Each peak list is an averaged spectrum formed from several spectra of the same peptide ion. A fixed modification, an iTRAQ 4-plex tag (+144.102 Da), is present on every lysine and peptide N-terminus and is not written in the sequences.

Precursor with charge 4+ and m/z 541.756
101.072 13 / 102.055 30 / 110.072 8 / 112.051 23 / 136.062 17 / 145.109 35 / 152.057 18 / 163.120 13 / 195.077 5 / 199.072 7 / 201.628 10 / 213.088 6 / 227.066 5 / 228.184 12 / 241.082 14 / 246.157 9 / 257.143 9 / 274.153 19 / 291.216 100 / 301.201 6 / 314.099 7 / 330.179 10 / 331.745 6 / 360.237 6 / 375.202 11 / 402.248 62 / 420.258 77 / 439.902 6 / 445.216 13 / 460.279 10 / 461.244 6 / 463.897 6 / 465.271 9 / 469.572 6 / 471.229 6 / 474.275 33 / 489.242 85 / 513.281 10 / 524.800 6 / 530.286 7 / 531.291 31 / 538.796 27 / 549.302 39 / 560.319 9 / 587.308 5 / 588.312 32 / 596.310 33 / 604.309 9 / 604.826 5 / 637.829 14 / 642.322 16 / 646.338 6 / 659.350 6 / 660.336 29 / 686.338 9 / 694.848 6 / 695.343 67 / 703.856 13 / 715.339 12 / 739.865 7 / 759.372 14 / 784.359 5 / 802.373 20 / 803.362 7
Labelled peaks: 101.072 -> imm(Q) | 102.055 -> imm(E) | 145.109 -> whole tag | 201.628 -> y2-H2O^2+ | 246.157 -> a1 | 274.153 -> b1 | 291.216 -> y1 | 330.179 -> y4-H2O^2+ | 360.237 -> internal SK | 375.202 -> b2 | 402.248 -> y2-H2O | 420.258 -> y2 | 465.271 -> b6-H2O^2+ | 471.229 -> b3-H2O | 474.275 -> b6^2+ | 489.242 -> b3 | 530.286 -> b7-NH3^2+ | 531.291 -> y3-H2O | 538.796 -> b7^2+ | 549.302 -> y3 | 560.319 -> a4 | 587.308 -> b8-H2O^2+ | 588.312 -> b4 | 596.310 -> b8^2+ | 604.309 -> internal SKED | 637.829 -> b9-H3PO4^2+ | 659.350 -> y4-H2O | 660.336 -> y4-NH3 | 695.343 -> b10-H3PO4^2+ | 739.865 -> y10-H3PO4^2+ | 759.372 -> b11-H3PO4^2+
Likeliest peptide: ETNVSKEDT[Phospho]DQEEK, moderate, 80% or ETNVS[Phospho]KEDTDQEEK, very weak, 20%
Protein match: PC4 and SFRS1-interacting protein (Psip1, Q99JF8); Protein positions: 114-127

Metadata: The sample was obtained from Mus musculus. The method of fragmentation was HCD.